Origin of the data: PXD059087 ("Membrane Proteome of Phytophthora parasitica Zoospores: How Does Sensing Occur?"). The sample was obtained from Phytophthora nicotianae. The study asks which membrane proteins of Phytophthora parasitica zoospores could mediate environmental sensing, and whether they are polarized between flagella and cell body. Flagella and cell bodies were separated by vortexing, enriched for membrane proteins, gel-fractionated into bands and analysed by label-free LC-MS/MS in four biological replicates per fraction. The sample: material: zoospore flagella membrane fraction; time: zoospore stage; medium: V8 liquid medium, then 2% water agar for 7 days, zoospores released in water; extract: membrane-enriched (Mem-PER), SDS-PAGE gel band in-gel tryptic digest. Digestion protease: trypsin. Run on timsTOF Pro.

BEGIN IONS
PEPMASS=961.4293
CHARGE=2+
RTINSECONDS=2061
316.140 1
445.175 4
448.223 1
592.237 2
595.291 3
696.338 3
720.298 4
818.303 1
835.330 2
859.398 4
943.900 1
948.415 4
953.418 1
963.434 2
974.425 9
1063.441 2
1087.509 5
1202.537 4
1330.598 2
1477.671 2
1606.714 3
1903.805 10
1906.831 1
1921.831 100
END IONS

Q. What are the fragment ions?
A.
ion	m/z
y4	448.223
y5	595.291
y6	696.338
y7	859.398
y8	974.425
y9	1087.509
y10	1202.537
y11	1330.598
y12	1477.671
y13	1606.714
b3	445.175
b4	592.237
b5	720.298
b6	835.330
b7	948.415
b8	1063.441
b6-NH3	818.303
p	1921.831

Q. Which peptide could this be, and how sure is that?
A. WEEFQDIDYTFADSR (0.90)